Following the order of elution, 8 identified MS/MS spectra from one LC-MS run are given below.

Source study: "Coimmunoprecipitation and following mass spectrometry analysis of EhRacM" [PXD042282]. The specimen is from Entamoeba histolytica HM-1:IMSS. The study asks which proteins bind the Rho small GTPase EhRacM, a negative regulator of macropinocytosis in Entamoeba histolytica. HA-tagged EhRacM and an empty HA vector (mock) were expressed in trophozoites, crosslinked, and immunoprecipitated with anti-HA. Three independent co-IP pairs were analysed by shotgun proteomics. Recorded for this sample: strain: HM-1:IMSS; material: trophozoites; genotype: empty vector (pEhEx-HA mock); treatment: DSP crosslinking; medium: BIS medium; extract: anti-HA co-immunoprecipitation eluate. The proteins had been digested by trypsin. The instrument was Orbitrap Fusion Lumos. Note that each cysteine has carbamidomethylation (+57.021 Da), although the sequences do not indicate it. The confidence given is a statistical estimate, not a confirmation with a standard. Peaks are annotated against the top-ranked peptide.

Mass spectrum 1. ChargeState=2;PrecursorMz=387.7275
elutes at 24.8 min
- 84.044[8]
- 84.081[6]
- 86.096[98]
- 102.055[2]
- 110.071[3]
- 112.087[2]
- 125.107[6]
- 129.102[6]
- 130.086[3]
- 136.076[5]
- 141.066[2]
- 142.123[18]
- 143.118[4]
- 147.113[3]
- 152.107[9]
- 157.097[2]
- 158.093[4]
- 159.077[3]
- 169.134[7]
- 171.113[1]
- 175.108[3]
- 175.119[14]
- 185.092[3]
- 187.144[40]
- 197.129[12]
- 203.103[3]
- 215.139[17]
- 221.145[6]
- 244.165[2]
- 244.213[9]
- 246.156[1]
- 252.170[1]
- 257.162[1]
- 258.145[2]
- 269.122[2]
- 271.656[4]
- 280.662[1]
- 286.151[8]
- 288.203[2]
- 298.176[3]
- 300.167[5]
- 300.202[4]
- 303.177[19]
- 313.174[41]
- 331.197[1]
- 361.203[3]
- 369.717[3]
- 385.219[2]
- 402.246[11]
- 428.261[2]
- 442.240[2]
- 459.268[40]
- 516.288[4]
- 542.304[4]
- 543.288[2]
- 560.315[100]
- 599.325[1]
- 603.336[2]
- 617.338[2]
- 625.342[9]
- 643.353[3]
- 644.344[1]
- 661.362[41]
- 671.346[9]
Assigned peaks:
86.096 Imm-L/I
112.087 Imm-R-NH3
129.102 GV-CO internal
141.066 TG-H2O internal
157.097 GV internal
158.093 y1-NH3
159.077 TG internal
175.108 TT-CO internal
175.119 y1
185.092 TT-H2O internal
187.144 a2
197.129 b2-H2O
203.103 TT internal
215.139 b2
246.156 y2
258.145 TGV internal
271.656 y6-H2O 2+
280.662 y6 2+
286.151 y3-NH3
298.176 b3-H2O
303.177 y3
385.219 y4-NH3
402.246 y4
442.240 y5-NH3
459.268 y5
542.304 y6-H2O
543.288 y6-NH3
560.315 y6
643.353 y7-H2O
661.362 y7
Likeliest peptide: LTTGVGAR
Posterior probability: 99%
From protein: Unconventional myosin IB (EHI_110810, C4LUC7)

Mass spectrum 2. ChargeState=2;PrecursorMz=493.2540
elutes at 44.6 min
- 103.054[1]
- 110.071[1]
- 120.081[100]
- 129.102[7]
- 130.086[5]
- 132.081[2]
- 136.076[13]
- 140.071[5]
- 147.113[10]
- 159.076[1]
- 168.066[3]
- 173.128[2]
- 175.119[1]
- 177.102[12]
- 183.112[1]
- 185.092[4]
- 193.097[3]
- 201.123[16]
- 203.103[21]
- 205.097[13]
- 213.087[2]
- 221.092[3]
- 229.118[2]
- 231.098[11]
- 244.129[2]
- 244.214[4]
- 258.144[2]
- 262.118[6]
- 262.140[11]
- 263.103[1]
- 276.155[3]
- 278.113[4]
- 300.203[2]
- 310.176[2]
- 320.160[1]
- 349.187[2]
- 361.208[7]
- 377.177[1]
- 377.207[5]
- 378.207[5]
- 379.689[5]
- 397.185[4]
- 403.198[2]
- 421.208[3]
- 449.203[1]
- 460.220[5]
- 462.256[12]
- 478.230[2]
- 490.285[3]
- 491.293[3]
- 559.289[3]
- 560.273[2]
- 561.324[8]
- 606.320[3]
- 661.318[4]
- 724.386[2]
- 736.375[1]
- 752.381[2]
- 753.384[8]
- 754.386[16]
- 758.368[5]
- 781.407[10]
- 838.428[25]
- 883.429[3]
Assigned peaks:
120.081 Imm-F
129.102 y1-H2O
130.086 y1-NH3
136.076 Imm-Y
147.113 y1
173.128 VT-CO internal
177.102 a2
183.112 VT-H2O internal
193.097 GY-CO internal
201.123 VT internal
205.097 b2
221.092 GY internal
244.129 y2-H2O
262.118 b3
262.140 y2
278.113 GGY internal
320.160 GYV internal
361.208 y3
421.208 GYVT internal
462.256 y4
561.324 y5
724.386 y6
781.407 y7
838.428 y8
Likeliest peptide: FGGYVTVDK
Posterior probability: 99%
From protein: Alpha-1,4 glucan phosphorylase (EHI_096830, C4LWJ2)

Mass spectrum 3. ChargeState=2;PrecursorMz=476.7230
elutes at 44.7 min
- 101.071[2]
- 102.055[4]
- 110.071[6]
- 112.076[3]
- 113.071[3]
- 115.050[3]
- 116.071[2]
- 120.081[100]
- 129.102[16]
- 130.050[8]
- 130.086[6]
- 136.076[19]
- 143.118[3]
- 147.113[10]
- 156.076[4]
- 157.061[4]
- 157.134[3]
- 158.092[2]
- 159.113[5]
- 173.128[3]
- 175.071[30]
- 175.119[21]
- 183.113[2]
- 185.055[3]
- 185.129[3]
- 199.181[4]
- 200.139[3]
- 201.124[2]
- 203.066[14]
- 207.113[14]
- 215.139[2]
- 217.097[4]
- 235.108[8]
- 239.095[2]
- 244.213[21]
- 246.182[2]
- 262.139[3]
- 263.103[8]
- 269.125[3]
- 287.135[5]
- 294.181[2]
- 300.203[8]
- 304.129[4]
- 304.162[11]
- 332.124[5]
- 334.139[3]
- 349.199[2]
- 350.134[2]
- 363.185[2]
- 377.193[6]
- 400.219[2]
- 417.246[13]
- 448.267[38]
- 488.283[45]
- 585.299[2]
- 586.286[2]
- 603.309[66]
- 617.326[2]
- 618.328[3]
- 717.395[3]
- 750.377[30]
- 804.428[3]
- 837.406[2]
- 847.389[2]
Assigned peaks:
102.055 Imm-E
120.081 Imm-F
157.134 AI-CO internal
158.092 y1-NH3
175.071 a2
175.119 y1
185.055 b2-H2O
185.129 AI internal
203.066 b2
207.113 SF-CO internal
217.097 SF-H2O internal
235.108 SF internal
263.103 FD internal
287.135 y2-NH3
304.162 y2
332.124 b3-H2O
334.139 FDA internal
350.134 b3
400.219 y3-NH3
417.246 y3
488.283 y4
585.299 y5-H2O
586.286 y5-NH3
603.309 y5
750.377 y6
837.406 y7
Likeliest peptide: DSFDAIER
Posterior probability: 99%
From protein: Rab family GTPase (EHI_161030, C4M2S0)

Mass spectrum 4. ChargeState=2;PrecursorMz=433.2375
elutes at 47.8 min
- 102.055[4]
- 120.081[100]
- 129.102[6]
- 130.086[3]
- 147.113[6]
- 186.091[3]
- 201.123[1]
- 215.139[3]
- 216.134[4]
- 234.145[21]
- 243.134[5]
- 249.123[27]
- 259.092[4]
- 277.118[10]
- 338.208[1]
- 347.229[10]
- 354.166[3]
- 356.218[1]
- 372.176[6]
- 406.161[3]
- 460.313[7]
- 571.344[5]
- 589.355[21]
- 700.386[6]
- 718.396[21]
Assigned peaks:
102.055 Imm-E
120.081 Imm-F
129.102 y1-H2O
130.086 y1-NH3
147.113 y1
201.123 LS internal
215.139 EL-CO internal
216.134 y2-H2O
234.145 y2
243.134 EL internal
249.123 a2
259.092 EE internal
277.118 b2
338.208 ELL-H2O internal
347.229 y3
354.166 EEL-H2O internal
356.218 ELL internal
372.176 EEL internal
406.161 b3
460.313 y4
571.344 y5-H2O
589.355 y5
700.386 y6-H2O
718.396 y6
Likeliest peptide: FEELLSK
Posterior probability: 99%

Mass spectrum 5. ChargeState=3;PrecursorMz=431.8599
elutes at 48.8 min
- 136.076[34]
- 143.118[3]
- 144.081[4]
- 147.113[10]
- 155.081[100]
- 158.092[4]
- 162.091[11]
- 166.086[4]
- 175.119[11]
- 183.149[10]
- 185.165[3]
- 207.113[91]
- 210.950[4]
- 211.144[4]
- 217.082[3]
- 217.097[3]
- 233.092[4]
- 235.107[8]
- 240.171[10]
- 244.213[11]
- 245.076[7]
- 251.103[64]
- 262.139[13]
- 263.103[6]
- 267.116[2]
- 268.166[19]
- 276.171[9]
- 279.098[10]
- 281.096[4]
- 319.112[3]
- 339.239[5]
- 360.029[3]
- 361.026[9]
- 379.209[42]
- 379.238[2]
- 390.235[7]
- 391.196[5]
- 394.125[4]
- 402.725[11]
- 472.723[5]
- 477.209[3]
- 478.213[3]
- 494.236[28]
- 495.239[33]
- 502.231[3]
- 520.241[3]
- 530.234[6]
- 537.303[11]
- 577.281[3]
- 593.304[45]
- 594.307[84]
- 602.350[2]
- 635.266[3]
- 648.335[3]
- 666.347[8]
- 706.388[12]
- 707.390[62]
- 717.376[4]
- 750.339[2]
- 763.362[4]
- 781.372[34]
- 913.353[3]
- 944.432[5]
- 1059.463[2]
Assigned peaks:
136.076 Imm-Y
147.113 y1
207.113 a2
217.097 b2-H2O
235.107 b2
262.139 y2
390.235 y3
391.196 FKD internal
394.125 DYD internal
472.723 y7 2+
520.241 DEFK internal
530.234 y8 2+
537.303 y4
648.335 y5-H2O
666.347 y5
763.362 y6-H2O
781.372 y6
944.432 y7
1059.463 y8
Likeliest peptide: SFDYDEFKDK
Posterior probability: 99%
From protein: Cortexillin, putative (EHI_104560, B1N341)
Likely also present: GPIVDGFR (2+, m/z 430.74): b2 155.081, y1 175.119, b3 268.166, y3 379.209, y4 494.236, y5 593.304, y6 706.388

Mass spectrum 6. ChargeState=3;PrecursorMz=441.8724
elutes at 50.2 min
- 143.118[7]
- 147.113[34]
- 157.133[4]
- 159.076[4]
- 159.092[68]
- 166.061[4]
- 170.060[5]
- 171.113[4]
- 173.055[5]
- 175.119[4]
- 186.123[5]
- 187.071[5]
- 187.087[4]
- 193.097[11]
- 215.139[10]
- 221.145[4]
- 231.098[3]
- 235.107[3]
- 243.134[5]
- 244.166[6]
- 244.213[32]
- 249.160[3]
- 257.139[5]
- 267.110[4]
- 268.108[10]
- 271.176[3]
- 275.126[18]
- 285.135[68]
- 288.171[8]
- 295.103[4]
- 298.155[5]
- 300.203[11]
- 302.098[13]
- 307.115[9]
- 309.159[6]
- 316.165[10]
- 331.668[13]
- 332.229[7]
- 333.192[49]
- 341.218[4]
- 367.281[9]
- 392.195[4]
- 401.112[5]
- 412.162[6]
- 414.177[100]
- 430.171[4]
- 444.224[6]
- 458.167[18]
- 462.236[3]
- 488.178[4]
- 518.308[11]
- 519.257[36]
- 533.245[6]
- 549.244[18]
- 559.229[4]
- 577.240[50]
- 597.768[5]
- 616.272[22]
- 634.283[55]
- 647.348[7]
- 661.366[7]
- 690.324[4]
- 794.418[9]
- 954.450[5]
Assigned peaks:
147.113 y1
159.076 GE-CO internal
159.092 Imm-W
173.055 DG internal
187.071 GE internal
257.139 a2
267.110 HE internal
285.135 b2
302.098 DGE internal
316.165 y2-NH3
333.192 y2
412.162 HEY-H2O internal
414.177 b3
430.171 HEY internal
444.224 y3-H2O
462.236 y3
488.178 DGEW internal
519.257 y4
549.244 a4
559.229 b4-H2O
577.240 b4
616.272 y5-H2O
634.283 y5
690.324 b5
Likeliest peptide: FHEYIDGEWK
Posterior probability: 99%
From protein: Sec 13 protein, putative (EHI_001050, A0A8U0WPV8)

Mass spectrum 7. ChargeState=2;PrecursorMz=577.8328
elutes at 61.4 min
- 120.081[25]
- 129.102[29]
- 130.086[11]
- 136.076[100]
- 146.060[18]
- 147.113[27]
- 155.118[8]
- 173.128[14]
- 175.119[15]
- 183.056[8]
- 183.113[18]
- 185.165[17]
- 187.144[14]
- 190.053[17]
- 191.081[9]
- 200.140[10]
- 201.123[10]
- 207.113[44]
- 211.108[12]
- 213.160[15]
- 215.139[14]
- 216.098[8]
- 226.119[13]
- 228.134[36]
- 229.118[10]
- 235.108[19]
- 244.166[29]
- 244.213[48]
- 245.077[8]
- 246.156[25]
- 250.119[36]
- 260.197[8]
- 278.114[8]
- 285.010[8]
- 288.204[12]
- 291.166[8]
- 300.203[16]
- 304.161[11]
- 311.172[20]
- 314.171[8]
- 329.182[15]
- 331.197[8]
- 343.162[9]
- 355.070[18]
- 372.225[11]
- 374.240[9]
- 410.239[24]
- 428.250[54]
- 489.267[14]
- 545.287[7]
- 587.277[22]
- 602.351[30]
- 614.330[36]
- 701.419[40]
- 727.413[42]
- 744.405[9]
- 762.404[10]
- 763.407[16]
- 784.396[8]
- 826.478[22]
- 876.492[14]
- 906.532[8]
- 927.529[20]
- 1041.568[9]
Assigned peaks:
129.102 y1-H2O
130.086 y1-NH3
147.113 y1
200.140 a2
211.108 b2-NH3
228.134 b2
244.166 y2
311.172 b3-H2O
314.171 y3-NH3
329.182 b3
331.197 y3
410.239 b4-H2O
428.250 b4
614.330 y5
727.413 b6
826.478 y7
927.529 y8
1041.568 y9
Likeliest peptide: LNTVIWPSPK
Posterior probability: 99%

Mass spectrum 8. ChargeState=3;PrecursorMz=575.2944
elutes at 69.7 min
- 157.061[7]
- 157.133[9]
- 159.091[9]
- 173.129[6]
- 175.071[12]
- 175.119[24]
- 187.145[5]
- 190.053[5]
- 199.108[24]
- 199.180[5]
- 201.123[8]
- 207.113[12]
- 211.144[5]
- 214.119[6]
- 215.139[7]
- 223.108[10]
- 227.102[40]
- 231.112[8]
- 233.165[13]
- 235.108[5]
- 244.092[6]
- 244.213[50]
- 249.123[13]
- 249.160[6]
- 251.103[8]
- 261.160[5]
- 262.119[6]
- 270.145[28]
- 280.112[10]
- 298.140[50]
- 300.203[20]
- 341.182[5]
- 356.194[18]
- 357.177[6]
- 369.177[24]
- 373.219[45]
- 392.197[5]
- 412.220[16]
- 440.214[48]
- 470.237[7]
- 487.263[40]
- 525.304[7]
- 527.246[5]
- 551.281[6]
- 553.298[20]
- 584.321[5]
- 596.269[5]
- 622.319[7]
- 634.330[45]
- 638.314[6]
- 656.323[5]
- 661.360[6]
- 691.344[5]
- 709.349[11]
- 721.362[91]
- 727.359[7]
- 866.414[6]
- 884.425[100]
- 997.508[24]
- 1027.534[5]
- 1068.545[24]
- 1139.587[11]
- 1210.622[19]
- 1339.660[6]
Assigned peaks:
157.061 b2-H2O
173.129 SI-CO internal
175.071 b2
175.119 y1
199.108 PT internal
201.123 SI internal
207.113 SF-CO internal
211.144 IP internal
214.119 AAA internal
223.108 YS-CO internal
227.102 PE internal
235.108 SF internal
251.103 YS internal
262.119 FN internal
270.145 b3-H2O
298.140 PEA internal
356.194 y3-NH3
369.177 PEAA internal
373.219 y3
440.214 PEAAA internal
470.237 y4-NH3
487.263 y4
553.298 PEAAAI internal
634.330 y5
638.314 b7-H2O
656.323 b7
709.349 b8-H2O
721.362 y6
727.359 b8
866.414 y7-H2O
884.425 y7
997.508 y8
1068.545 y9
1139.587 y10
1210.622 y11
1339.660 y12
Likeliest peptide: SSIPEAAAIYSFNPTR
Posterior probability: 99%
From protein: 60S ribosomal protein L13, putative (EHI_017700, C4M3F3)